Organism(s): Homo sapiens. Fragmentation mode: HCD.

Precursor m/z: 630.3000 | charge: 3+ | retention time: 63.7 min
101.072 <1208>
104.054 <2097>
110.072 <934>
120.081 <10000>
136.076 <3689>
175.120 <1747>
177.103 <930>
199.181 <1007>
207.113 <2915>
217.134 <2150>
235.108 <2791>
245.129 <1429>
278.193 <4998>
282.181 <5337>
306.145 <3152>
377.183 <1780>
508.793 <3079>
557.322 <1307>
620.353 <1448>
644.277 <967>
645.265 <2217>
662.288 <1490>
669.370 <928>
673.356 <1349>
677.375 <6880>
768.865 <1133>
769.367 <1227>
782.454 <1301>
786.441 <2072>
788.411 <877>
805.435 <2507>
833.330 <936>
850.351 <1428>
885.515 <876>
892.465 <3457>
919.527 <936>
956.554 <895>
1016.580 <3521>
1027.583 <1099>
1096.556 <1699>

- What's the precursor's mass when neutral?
  Neutral mass: 1887.878 Da; formula: (m/z − 1.00728) × 3.

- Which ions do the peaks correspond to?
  {"175.120": "y1 +R", "620.353": "y5", "677.375": "y6 +G", "805.435": "y7 +Q", "892.465": "y8 +S", "1096.556": "y10 +GF", "662.288": "b6", "850.351": "b8 +MG", "788.411": "y7-NH3", "644.277": "b6-H2O", "645.265": "b6-NH3", "833.330": "b8-NH3", "101.072": "a1", "207.113": "internal FS-CO", "235.108": "internal FS", "104.054": "imm(M)", "120.081": "imm(F)", "136.076": "imm(Y)"}

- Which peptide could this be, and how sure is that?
  QQGYNAMGFSQGGQFLR
Certainty: 99%
Competing matches: n/a

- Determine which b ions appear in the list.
  b6 and b8.

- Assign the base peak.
  That peak, m/z 120.081, is imm(F): the immonium ion of phenylalanine.